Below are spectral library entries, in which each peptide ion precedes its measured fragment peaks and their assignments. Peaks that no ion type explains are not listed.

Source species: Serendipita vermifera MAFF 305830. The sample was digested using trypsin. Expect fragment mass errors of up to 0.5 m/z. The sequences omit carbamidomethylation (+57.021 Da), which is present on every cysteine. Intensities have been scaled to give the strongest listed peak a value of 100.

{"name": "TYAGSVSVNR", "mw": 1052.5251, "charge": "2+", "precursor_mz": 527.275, "peakList": [[237.18, 41, "a2"], [265.36, 30, "b2"], [289.39, 4, "y2"], [336.22, 10, "b3"], [375.36, 7, "b4-H2O"], [475.45, 27, "y4"], [480.45, 5, "b5"], [518.49, 89, "precursor-H2O^2"], [561.21, 14, "b6-H2O"], [574.45, 17, "y5"], [575.52, 5, "y5 iso1"], [648.49, 5, "b7-H2O"], [718.35, 28, "y7"], [719.45, 11, "y7 iso1"], [789.45, 100, "y8"], [790.57, 11, "y8 iso1"]]}
Posterior probability: 0.99

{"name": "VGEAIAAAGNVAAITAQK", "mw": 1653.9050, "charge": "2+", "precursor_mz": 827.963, "peakList": [[346.36, 10, "y3"], [447.35, 67, "y4"], [560.35, 17, "y5"], [584.31, 9, "a7"], [594.41, 4, "b7-H2O"], [612.34, 11, "b7"], [631.43, 41, "y6"], [683.37, 17, "b8"], [702.37, 18, "y7"], [915.77, 9, "y9"], [936.46, 7, "b11-NH3"], [953.62, 11, "b11"], [972.50, 65, "y10"], [973.47, 7, "y10 iso1"], [1024.51, 17, "b12"], [1043.49, 38, "y11"], [1095.57, 15, "b13"], [1114.56, 27, "y12"], [1185.53, 25, "y13"], [1191.59, 14, "b14-NH3"], [1208.56, 100, "b14"], [1209.51, 22, "b14 iso1"], [1309.56, 16, "b15"], [1363.59, 3, "b16-NH3"], [1508.65, 5, "b17"]]}
Posterior probability: 0.99